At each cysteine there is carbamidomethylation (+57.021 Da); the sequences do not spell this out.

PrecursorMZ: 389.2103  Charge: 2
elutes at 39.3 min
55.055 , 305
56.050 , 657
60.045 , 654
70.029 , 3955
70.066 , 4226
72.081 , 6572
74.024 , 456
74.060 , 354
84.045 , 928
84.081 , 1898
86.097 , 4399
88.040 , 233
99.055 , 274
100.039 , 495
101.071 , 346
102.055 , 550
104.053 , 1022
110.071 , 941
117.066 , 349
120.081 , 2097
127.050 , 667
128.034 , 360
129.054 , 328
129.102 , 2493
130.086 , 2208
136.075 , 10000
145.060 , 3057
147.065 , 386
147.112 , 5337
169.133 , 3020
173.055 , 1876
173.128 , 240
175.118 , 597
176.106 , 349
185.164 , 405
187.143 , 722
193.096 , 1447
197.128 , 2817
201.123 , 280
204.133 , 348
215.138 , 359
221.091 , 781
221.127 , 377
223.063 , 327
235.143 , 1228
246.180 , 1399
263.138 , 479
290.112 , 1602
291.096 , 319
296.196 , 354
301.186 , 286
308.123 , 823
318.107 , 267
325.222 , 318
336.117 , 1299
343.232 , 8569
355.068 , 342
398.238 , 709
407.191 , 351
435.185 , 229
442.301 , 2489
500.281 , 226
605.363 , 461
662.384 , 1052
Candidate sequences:
  TAFDVPK (outside chance, 20%)
  TAFDPVK (outside chance, 5%)
Measured neutral mass: 776.406 Da
Peak assignments (first sequence):
immonium P 70.066
immonium V 72.081
a_1 74.060
immonium K-NH3 84.081
immonium D 88.040
immonium F 120.081
y_1-H2O 129.102
y_1-NH3 130.086
y_1 147.112
y_3-H2O 325.222
y_3 343.232
a_4 407.191
b_4 435.185

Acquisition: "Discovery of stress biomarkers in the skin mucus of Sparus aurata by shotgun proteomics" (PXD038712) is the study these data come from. Species of origin: Sparus aurata. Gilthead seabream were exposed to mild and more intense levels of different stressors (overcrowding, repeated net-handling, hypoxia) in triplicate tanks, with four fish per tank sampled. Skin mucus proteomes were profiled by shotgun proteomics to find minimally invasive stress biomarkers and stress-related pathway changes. The digestion used trypsin. The instrument in this experiment was Q Exactive.